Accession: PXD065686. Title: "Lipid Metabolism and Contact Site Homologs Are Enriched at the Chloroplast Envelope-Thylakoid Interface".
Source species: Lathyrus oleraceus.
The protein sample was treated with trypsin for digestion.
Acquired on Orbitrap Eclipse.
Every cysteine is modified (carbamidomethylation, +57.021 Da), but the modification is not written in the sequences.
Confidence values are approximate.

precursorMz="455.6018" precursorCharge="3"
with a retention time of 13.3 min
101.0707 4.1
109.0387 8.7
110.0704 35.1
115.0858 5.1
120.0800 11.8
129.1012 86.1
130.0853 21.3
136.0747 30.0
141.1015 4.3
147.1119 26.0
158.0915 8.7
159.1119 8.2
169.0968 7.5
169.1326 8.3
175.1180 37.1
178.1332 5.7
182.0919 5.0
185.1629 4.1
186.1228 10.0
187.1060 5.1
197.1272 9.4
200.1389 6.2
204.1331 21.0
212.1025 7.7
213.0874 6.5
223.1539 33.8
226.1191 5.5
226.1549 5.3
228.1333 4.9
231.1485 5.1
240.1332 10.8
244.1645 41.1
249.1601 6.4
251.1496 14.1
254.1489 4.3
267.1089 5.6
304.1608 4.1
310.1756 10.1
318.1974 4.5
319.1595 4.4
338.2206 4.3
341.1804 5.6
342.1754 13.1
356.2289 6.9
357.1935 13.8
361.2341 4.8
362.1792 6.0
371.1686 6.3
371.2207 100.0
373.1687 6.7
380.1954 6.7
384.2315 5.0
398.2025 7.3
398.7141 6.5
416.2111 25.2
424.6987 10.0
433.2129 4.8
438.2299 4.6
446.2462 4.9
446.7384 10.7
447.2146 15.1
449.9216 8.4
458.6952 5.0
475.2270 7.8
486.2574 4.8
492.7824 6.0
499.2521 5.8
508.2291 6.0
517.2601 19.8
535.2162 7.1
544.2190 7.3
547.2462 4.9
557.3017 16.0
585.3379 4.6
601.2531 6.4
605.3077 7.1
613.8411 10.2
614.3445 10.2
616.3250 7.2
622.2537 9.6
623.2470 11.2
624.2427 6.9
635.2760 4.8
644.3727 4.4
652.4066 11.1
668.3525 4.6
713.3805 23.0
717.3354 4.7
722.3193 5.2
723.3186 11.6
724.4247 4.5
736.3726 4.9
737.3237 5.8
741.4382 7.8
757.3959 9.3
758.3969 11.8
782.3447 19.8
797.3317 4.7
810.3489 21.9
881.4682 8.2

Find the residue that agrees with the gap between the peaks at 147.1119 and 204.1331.
A gap of 57.0212 fits glycine (G), residue mass 57.0215.

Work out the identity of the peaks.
{"Q immonium": 101.0707, "b2-H2O²⁺": 120.0800, "y1-H2O": 129.1012, "y1-NH3": 130.0853, "y1": 147.1119, "y2-H2O": 186.1228, "y2-NH3": 187.1060, "y2": 204.1331, "b2-NH3": 240.1332, "b6-NH3²⁺": 318.1974, "y3": 319.1595, "b3-H2O": 338.2206, "b3": 356.2289, "y7²⁺": 357.1935, "y4-H2O": 398.2025, "y4": 416.2111, "precursor-NH3³⁺": 449.9216, "y5-H2O": 499.2521, "y5": 517.2601, "y6": 616.3250, "b6": 652.4066, "y7": 713.3805, "y9": 881.4682}

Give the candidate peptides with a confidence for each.
1) KQVKPAPVTPDGK [very high, 99%]